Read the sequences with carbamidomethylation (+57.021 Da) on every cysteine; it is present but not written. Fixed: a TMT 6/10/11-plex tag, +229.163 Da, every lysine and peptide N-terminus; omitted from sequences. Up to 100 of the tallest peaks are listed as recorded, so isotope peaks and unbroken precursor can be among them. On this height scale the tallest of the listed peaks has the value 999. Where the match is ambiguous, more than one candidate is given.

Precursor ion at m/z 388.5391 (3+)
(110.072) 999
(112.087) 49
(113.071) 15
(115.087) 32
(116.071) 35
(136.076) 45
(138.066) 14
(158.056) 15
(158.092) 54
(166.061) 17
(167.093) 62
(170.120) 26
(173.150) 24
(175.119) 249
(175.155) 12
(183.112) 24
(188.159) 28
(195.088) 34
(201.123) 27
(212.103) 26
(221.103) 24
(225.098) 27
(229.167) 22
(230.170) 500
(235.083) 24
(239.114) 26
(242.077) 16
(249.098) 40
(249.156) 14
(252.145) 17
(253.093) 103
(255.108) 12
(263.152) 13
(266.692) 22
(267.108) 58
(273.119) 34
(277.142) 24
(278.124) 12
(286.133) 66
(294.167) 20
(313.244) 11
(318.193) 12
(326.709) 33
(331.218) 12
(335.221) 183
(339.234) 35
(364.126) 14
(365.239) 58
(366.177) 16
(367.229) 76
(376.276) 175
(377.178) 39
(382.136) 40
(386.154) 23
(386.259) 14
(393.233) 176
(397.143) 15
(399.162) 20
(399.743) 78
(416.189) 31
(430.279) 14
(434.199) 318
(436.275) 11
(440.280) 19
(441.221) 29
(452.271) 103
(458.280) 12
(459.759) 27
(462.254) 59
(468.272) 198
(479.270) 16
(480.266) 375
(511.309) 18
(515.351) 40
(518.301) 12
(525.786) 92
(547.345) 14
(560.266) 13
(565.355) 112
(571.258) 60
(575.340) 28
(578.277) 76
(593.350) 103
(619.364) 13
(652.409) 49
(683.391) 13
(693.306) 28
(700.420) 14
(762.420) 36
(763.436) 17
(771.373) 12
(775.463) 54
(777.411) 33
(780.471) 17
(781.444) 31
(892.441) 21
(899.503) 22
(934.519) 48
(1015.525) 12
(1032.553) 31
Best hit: YSLHGSDR
Assignment confidence: confident
Molecular formula: C47[13C]4H79N14[15N]O16 | Monoisotopic mass: 1162.5934 Da | Mass error: +1.8 ppm | Bonds covered: 6 of 7 | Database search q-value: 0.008 | Source protein: Tyrosine-protein kinase JAK1 (JAK1, P23458)
Peak identities: 110.072 = H immonium, 112.087 = R-NH3 immonium, 136.076 = Y immonium, 158.092 = y1-NH3, 167.093 = HG-CO internal, 175.119 = y1, 183.112 = SL-H2O internal, 195.088 = HG internal, 201.123 = SL internal, 230.170 = cleaved tag, 273.119 = y2-NH3, 286.133 = y5^2+, 365.239 = a1, 377.178 = y3, 393.233 = b1, 397.143 = HGSD internal, 416.189 = y4-H2O, 434.199 = y4, 452.271 = a2, 462.254 = b2-H2O, 480.266 = b2, 565.355 = a3, 571.258 = y5, 575.340 = b3-H2O, 593.350 = b3, 771.373 = y7

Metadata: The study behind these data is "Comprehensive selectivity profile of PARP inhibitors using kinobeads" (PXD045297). Sample from Homo sapiens. Kinobeads competition pull-down with PARP inhibitors (olaparib, talazoparib, niraparib) in a lysate mix of human cell lines and placenta, in a 9-point dose-response with TMT quantification. The aim is to find kinase off-targets of each inhibitor. Experimental condition: material: lysate mix of HEK293, K-562, HepG2 cells and placenta; method: kinobeads pull-down, TMT labelled. Digest: trypsin.